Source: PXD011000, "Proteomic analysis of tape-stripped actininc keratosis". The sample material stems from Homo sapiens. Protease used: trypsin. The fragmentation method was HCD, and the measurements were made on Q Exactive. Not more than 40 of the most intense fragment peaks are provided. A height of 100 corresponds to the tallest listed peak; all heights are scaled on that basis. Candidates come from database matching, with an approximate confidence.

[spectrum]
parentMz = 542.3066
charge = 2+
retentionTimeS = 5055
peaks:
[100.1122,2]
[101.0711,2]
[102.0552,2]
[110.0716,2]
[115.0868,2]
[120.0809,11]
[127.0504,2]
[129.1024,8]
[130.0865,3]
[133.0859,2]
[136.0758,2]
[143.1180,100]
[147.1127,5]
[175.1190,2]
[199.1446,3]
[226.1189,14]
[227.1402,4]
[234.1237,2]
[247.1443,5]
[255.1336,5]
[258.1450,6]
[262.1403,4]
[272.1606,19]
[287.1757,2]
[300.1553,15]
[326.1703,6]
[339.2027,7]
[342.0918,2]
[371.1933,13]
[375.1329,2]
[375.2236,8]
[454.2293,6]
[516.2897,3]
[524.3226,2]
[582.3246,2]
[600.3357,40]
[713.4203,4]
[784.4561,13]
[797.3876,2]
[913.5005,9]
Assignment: (+57.02)-IEAIPQIDK, fairly confident
Chemical formula: C48H82N12O16; Precursor error: +1.4 ppm; Share of listed intensity explained: 80%; Cleavages seen: 7 of 8; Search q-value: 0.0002; Source protein: Glutathione S-transferase class-mu 26 kDa isozyme (P08515); Species: Schistosoma japonicum; Residues whose order the peaks leave open: P5-Q6
Explained peaks: 143.1180 a1, 600.3357 y5, 272.1606 a2, 300.1553 b2, 226.1189 int(PQ), 371.1933 b3, 784.4561 y7, 913.5005 y8, 129.1024 y1-H2O, 375.2236 y3, 339.2027 int(IPQ), 454.2293 int(PQID), 147.1127 y1, 713.4203 y6, 262.1403 y2, 130.0865 y1-NH3, 102.0552 immonium E, 101.0711 immonium Q, 582.3246 y5-H2O